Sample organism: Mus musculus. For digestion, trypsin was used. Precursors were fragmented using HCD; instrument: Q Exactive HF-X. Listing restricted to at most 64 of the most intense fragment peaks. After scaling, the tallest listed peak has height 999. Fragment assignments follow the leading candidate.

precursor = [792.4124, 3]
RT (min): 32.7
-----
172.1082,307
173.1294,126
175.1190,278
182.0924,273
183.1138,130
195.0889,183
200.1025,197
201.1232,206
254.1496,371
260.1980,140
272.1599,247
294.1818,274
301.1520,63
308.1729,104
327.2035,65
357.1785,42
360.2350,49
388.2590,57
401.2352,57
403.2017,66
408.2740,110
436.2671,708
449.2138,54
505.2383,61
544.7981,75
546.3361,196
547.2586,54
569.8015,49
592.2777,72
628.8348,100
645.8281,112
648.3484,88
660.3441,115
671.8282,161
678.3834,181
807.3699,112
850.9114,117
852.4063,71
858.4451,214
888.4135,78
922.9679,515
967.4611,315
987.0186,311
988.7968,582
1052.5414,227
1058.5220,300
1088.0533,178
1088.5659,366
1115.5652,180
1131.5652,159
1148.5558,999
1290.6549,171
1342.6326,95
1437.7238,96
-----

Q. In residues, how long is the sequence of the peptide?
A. It has 20 residues.

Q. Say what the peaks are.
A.
m/z 260.1980: y2
m/z 388.2590: y3
m/z 401.2352: y6++
m/z 1088.5659: y9
m/z 544.7981: y9++
m/z 858.4451: y14++
m/z 922.9679: y15++
m/z 987.0186: y16++
m/z 1052.5414: y17++
m/z 1088.0533: y18++
m/z 1131.5652: y19++
m/z 201.1232: b2
m/z 272.1599: b3
m/z 403.2017: b4
m/z 660.3441: b6
m/z 1058.5220: b18++
m/z 183.1138: b2-H2O
m/z 254.1496: b3-H2O
m/z 173.1294: a2

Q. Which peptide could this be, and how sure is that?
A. ISAMKEEKEQLSAERQEQIK (0.99)

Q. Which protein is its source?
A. Structural maintenance of chromosomes protein 3 (Smc3, Q9CW03), residues 281 to 300.

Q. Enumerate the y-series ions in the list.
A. y2, y3, y6, y9, y14, y15, y16, y17, y18 and y19.

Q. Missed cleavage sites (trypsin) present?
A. The peptide has 3, after K5, K8 and R15.